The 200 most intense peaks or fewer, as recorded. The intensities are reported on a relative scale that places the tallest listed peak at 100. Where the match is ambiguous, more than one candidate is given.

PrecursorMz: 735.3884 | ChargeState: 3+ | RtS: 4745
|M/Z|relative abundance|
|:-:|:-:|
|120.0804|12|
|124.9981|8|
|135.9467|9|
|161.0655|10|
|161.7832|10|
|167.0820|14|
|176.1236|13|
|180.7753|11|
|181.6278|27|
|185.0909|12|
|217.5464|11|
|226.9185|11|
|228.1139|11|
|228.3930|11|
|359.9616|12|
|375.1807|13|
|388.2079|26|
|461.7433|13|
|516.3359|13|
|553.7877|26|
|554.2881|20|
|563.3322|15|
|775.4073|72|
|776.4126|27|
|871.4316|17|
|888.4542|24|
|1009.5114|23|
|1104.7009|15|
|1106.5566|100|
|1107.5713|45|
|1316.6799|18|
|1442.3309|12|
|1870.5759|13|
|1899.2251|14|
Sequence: VLQTFNNAPIPSFPDQLFR
Confidence: very likely, 90%
Molecular formula: C103H154N26O28
Theoretical neutral mass: 2203.1426 Da
Error: +0.4 ppm
Intensity explained: 61%
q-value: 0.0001
Precursor neutral mass: 2203.143 Da
What each peak is: 120.0804 Imm-F, 167.0820 int(PS-18), 185.0909 int(PS), 388.2079 y6^2, 461.7433 y7^2, 553.7877 y9^2, 554.2881 y9^2 iso1, 563.3322 y4, 775.4073 y6, 776.4126 y6 iso1, 871.4316 b8-17, 888.4542 b8, 1009.5114 y8, 1106.5566 y9, 1316.6799 y11

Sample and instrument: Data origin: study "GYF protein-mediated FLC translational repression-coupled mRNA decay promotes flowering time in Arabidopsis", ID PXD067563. The analysed material came from Arabidopsis thaliana. The protein sample was treated with trypsin for digestion. Instrument and fragmentation method: Orbitrap Eclipse, HCD.